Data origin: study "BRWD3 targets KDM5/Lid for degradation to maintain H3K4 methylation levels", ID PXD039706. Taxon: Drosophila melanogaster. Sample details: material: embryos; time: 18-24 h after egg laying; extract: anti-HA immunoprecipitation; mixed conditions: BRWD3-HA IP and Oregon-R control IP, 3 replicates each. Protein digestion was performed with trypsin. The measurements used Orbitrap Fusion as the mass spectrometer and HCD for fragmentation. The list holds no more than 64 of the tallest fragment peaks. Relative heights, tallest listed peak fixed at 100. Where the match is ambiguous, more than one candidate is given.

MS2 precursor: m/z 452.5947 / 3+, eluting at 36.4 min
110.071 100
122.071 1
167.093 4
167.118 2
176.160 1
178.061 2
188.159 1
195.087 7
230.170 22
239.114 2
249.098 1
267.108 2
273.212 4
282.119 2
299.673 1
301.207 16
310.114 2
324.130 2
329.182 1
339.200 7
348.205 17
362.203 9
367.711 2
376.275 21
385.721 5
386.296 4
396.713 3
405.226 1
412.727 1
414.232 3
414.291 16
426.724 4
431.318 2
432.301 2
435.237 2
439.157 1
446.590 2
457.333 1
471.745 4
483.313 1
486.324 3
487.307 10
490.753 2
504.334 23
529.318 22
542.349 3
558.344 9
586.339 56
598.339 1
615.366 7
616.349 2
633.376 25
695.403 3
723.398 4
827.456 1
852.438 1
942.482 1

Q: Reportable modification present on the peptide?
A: Yes. The peptide carries the following: a TMT 6/10/11-plex tag on the N-terminus, deamidation on N3 and a TMT 6/10/11-plex tag on K8.

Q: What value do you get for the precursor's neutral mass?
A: 1354.762 Da, the result of (m/z minus 1.00728) times 3.

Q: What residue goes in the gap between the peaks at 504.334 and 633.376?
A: A difference of 129.042 is observed; it matches glutamate (E), residue mass 129.043.

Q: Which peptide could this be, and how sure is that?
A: [TMT6plex]-AIN[Deamidated]GHEQK[TMT6plex] (confident, 99%)

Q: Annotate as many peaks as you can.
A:
376.28 y_1
504.33 y_2
633.38 y_3
385.72 y_4^2
827.46 y_5
414.23 y_5^2
942.48 y_6
471.75 y_6^2
301.21 b_1
414.29 b_2
529.32 b_3
586.34 b_4
723.40 b_5
362.20 b_5^2
852.44 b_6
426.72 b_6^2
490.75 b_7^2
486.32 y_2-H2O
487.31 y_2-NH3
615.37 y_3-H2O
616.35 y_3-NH3
405.23 y_5-H2O^2
273.21 a_1
386.30 a_2
558.34 a_4
695.40 a_5
446.59 prec-H2O^3
167.09 internal GH-CO
195.09 internal GH
239.11 internal HE-CO
249.10 internal HE-H2O
267.11 internal HE
310.11 internal N[Deamidated]GH
324.13 internal GHE
439.16 internal N[Deamidated]GHE
110.07 imm. H
230.17 tag ion

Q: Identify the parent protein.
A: Spectrin alpha chain (alpha-Spec, P13395), residues 1441 to 1448.